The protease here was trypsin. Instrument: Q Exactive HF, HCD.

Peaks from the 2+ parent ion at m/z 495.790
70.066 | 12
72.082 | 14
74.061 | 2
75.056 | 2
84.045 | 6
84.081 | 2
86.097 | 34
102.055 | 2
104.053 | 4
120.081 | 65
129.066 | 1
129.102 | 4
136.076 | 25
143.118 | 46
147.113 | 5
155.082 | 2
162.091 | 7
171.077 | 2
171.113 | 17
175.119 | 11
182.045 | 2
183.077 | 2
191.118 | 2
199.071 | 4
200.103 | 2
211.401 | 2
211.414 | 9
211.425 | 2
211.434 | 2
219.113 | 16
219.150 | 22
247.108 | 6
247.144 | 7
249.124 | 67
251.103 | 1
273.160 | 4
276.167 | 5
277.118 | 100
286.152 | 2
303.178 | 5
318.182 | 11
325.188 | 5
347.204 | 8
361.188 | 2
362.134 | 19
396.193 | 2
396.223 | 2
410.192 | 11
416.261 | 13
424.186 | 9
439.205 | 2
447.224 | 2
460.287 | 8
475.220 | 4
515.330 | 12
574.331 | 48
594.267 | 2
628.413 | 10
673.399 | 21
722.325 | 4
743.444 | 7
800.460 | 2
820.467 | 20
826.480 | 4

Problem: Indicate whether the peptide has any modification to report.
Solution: Nope.

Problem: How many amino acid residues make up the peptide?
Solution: Number of residues: 9.

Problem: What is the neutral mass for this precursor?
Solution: 989.565 Da, the result of (m/z minus 1.00728) times 2.

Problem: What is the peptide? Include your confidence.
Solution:
1. GIFVNLATR - 0.99

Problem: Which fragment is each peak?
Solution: 72.082 Imm-V; 74.061 Imm-T; 86.097 Imm-L/I; 120.081 Imm-F; 143.118 a2; 171.113 b2; 175.119 y1; 219.150 internal FV-CO; 247.144 internal FV; 276.167 y2; 318.182 b3; 347.204 y3; 361.188 internal FVN; 460.287 y4; 574.331 y5; 673.399 y6; 820.467 y7